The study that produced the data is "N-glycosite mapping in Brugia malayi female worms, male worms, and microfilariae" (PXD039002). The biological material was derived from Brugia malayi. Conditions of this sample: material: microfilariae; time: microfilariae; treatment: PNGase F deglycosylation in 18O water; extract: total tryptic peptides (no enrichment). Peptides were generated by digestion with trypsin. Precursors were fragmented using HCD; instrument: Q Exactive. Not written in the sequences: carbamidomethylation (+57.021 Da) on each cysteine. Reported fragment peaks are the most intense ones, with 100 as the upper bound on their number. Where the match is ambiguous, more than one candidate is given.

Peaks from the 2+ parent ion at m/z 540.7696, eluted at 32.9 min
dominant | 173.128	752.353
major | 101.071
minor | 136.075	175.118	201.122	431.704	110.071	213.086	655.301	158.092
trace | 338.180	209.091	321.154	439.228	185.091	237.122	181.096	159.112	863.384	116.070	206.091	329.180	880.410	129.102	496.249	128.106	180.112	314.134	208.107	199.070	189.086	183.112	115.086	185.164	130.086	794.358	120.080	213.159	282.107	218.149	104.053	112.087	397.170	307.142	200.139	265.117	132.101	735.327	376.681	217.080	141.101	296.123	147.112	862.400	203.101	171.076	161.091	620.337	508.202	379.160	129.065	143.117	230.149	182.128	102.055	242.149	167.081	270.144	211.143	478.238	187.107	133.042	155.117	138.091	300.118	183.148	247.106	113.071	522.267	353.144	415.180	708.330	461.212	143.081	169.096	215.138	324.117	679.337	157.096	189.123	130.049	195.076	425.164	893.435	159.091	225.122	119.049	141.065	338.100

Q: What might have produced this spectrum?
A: SLQPDTTYR (very high)

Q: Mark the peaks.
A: 101.071 = immonium Q | 112.087 = immonium R-17 | 136.075 = immonium Y | 158.092 = y1-17 | 173.128 = a2 | 175.118 = y1 | 183.112 = b2-18 | 185.091 = internal PD-28 | 189.086 = internal DT-28 | 199.070 = internal DT-18 | 201.122 = b2 | 203.101 = internal TT | 213.086 = internal PD | 217.080 = internal DT | 237.122 = internal TY-28 | 242.149 = internal LQ | 247.106 = internal TY-18 | 265.117 = internal TY | 296.123 = internal PDT-18 | 314.134 = internal PDT | 321.154 = y2-17 | 329.180 = b3 | 338.180 = y2 | 376.681 = y6(2+) | 415.180 = internal PDTT | 431.704 = y7-18(2+) | 439.228 = y3 | 522.267 = y4-18 | 655.301 = y5 | 735.327 = y6-17 | 752.353 = y6 | 862.400 = y7-18 | 863.384 = y7-17 | 880.410 = y7

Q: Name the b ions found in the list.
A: b2 and b3.

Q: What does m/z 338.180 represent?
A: At m/z 338.180: y2, corresponding to the last 2 residues (YR), charge 1+.